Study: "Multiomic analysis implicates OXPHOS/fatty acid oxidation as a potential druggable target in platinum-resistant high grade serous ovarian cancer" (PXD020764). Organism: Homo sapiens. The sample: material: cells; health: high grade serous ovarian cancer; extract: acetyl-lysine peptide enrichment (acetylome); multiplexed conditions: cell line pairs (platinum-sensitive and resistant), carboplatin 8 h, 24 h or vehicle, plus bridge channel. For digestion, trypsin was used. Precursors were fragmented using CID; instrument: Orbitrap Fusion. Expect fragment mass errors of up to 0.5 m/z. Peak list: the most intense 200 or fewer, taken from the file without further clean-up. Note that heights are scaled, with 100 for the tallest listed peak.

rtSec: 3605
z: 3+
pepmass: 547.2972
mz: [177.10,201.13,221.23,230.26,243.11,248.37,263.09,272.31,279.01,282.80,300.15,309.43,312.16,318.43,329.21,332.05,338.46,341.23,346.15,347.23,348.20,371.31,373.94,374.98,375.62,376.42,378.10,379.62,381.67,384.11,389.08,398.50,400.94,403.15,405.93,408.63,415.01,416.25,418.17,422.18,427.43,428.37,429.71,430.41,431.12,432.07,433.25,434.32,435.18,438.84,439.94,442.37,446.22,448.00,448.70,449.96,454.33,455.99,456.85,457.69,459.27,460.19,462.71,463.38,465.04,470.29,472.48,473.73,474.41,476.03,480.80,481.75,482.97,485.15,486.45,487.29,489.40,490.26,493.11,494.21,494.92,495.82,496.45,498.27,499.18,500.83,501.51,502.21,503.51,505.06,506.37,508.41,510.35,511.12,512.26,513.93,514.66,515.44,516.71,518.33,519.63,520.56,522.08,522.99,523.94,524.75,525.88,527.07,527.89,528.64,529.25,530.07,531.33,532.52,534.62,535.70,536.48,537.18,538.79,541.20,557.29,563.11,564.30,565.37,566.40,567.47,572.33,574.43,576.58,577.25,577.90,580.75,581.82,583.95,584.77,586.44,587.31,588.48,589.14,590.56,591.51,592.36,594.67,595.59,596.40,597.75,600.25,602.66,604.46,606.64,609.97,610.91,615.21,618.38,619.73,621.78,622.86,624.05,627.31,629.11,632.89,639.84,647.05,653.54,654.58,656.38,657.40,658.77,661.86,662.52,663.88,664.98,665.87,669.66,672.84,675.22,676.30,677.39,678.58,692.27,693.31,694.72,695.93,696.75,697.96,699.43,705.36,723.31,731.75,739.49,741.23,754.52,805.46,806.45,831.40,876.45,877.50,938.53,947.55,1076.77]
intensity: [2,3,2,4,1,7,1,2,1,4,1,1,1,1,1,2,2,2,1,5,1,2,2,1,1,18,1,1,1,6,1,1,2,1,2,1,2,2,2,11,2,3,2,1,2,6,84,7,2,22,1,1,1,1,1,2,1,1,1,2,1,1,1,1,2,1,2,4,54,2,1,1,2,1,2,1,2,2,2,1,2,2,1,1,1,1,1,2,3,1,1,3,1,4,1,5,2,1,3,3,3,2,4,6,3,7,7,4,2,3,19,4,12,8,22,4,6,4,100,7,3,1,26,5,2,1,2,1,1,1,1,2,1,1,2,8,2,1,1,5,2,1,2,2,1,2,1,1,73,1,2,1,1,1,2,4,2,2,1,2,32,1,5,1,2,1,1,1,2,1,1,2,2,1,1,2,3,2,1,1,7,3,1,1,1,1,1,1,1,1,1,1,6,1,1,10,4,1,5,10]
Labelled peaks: 376.42 [y1]; 433.25 [y2]; 564.30 [y3]; 693.31 [y4]; 422.18 [y9+++]; 805.46 [b4]; 876.45 [b5]; 438.84 [b5++]; 474.41 [b6++]; 538.79 [b7++]; 604.46 [b8++]; 434.32 [y2 iso1]; 565.37 [y3 iso1]; 806.45 [b4 iso1]; 877.50 [b5 iso1]
Possible sequences:
  [+229.1629]-FEK[+42.0106]EAAEMGK[+229.1629] (prob. 99%)
Modifications: a TMT 6/10/11-plex tag on the N-terminus, acetylation on K3 and a TMT 6/10/11-plex tag on K10
Explained intensity: 48%
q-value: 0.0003
Precursor neutral mass: 1638.870 Da
Order not shown by the fragments: E2-E4